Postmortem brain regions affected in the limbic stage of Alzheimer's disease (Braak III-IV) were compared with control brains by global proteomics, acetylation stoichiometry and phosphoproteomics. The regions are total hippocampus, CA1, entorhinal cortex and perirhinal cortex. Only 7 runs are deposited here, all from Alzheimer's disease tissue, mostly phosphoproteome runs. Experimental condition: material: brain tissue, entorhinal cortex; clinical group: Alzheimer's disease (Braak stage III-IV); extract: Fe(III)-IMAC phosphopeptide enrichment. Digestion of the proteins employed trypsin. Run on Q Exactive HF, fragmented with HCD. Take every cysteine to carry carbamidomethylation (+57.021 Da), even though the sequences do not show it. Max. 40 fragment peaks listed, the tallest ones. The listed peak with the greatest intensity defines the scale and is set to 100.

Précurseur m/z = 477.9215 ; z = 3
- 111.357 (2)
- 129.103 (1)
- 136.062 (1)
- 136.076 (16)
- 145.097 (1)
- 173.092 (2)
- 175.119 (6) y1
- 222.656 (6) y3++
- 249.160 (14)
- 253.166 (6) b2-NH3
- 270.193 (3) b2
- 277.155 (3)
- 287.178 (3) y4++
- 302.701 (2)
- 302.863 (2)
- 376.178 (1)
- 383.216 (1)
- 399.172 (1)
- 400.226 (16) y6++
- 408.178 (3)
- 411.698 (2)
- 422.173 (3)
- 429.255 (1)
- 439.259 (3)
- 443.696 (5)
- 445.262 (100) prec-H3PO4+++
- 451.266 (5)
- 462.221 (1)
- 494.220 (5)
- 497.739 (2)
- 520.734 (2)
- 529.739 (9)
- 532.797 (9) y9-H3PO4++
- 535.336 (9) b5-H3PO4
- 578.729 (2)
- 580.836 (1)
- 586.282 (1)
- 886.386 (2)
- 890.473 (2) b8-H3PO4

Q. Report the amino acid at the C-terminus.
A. Arginine (R).

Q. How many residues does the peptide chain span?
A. 11 amino acid residues.

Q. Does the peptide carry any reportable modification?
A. Yes. Mods: phosphorylation on S5.

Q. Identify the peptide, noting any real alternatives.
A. LRPVS(ph)PEEIRR (secure, 99%)